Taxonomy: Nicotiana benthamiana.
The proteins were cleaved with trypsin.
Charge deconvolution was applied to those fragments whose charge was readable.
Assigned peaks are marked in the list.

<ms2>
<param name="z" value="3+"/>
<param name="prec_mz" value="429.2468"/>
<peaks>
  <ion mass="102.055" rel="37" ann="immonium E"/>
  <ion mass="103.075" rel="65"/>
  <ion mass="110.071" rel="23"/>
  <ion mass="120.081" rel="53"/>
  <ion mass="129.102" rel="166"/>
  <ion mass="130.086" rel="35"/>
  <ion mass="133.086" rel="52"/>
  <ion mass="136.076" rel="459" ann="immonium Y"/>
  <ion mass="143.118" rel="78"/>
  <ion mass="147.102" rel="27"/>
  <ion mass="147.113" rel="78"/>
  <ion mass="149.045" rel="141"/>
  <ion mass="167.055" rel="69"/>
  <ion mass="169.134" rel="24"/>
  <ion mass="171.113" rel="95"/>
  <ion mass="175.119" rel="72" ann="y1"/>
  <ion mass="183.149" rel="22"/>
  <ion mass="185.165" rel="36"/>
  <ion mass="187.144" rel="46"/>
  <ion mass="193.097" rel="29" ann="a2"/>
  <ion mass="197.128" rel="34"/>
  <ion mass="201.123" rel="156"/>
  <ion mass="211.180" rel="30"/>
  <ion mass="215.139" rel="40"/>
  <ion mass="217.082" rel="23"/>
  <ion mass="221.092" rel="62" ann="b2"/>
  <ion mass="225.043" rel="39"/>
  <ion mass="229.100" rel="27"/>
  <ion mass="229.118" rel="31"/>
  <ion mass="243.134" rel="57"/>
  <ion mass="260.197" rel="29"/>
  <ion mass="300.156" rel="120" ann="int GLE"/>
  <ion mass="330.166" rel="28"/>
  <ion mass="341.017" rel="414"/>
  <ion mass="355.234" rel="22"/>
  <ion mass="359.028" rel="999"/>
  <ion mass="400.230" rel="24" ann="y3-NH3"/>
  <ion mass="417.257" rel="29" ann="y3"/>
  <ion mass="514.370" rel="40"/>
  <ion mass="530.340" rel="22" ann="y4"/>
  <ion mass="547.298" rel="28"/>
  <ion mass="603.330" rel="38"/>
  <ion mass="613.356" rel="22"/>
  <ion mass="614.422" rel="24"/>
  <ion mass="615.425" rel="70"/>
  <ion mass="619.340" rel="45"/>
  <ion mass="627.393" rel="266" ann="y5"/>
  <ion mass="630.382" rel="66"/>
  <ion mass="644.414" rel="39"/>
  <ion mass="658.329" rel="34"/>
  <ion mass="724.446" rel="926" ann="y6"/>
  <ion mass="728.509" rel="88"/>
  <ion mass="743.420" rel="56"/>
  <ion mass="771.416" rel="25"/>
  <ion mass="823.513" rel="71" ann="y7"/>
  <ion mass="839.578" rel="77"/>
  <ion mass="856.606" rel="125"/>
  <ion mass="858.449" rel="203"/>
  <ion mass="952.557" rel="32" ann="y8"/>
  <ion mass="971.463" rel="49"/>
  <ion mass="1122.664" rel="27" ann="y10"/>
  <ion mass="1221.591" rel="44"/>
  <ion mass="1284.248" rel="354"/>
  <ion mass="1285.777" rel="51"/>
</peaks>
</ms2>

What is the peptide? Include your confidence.
YGLEVPPLNKR (0.99)